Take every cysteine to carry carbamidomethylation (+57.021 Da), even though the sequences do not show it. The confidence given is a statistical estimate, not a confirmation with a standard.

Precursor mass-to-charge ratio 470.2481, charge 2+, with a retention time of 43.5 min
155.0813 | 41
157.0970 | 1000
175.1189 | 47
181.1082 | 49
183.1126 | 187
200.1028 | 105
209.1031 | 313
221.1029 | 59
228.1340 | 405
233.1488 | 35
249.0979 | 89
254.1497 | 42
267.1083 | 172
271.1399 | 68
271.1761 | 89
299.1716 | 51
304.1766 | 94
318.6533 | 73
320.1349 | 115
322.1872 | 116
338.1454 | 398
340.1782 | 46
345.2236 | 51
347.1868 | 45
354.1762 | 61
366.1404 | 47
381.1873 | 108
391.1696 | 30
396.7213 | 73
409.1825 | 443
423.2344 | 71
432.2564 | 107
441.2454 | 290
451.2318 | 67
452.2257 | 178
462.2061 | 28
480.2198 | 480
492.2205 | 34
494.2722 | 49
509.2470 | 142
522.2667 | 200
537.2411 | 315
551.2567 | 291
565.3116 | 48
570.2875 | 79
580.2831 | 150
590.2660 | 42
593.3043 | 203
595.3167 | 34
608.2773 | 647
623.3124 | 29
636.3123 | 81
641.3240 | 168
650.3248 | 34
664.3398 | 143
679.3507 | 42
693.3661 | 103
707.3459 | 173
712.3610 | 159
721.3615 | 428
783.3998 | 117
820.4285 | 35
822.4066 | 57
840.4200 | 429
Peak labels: 233.1488 [y2 +LT], 441.2454 [y4 +HA], 570.2875 [y5 +E], 641.3240 [y6 +A], 712.3610 [y7 +A], 783.3998 [y8 +A], 840.4200 [y9 +G], 157.0970 [b2 +VG], 228.1340 [b3 +A], 299.1716 [b4 +A], 636.3123 [b7 +AEH], 707.3459 [b8 +A], 354.1762 [b8++], 820.4285 [b9 +L], 423.2344 [y4-H2O], 623.3124 [y6-H2O], 822.4066 [y9-H2O], 271.1761 [a4], 679.3507 [a8], 200.1028 [internal GAA], 271.1399 [internal GAAA], 320.1349 [internal AEH-H2O], 322.1872 [internal HAL], 338.1454 [internal AEH], 409.1825 [internal AAEH], 451.2318 [internal EHAL]
Interpretation: VGAAAEHALT
Conf.: firm
Could also be: none in contention
Modifications: none
Formula: C40H66N12O14
Precursor mass error: -0.5 ppm
Explained intensity: 47%
Bond coverage: 9 of 9
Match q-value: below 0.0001
Source protein: Amidase family protein (SPO3418, Q5LMZ4)
Order not shown by the fragments: none

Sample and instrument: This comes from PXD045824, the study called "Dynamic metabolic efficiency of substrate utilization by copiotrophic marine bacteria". Species in the dataset: Alteromonas macleodii and Ruegeria pomeroyi DSS-3. Conditions of this sample: strain: DSS-3; material: cells; medium: acetate. Digestion was done with trypsin. Recorded on Orbitrap Fusion.